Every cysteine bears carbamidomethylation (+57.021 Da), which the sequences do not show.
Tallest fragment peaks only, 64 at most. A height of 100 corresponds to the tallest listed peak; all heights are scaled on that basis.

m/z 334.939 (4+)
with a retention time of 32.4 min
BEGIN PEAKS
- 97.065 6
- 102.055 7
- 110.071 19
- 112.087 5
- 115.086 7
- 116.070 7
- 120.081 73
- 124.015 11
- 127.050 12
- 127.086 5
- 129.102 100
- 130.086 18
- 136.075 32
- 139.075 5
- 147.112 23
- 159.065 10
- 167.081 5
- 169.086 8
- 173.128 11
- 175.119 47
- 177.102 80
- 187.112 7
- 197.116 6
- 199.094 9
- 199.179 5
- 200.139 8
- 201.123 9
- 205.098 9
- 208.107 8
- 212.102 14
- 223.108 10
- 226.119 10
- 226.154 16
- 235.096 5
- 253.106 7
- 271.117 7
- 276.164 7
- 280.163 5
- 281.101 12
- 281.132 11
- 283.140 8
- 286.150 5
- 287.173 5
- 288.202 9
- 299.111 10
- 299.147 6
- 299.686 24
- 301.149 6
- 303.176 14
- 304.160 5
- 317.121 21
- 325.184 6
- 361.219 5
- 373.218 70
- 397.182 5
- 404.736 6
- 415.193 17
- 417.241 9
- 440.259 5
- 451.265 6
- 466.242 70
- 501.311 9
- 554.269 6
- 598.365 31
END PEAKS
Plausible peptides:
- GDKNPNIPKPTR: 99%
Molecular formula: C57H97N19O18 | Share of listed intensity explained: 25% | Bond coverage: 7 of 11 | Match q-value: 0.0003 | Measured neutral mass: 1335.727 Da
Annotated peaks: imm(R-NH3) 112.09 | y1+ 175.12 | y3++ 187.11 | b4-H2O++ 199.09 | y2+ 276.16 | b3-H2O+ 283.14 | y5++ 299.69 | b3+ 301.15 | int(PNI) 325.18 | y3+ 373.22 | b4-H2O+ 397.18 | y7-NH3++ 404.74 | b4+ 415.19 | y4+ 501.31 | y5+ 598.37

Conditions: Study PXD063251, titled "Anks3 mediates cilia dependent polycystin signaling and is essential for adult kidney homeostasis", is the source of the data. The sample originates from Mus musculus. The sample: strain: Pkd1 flox/flox; Pax8rtTA; TetOCre; material: primary kidney cell culture; extract: anti-Anks3 immunoprecipitate, 75 kDa gel band. Digestion protease: trypsin. Instrument used: Q Exactive Plus.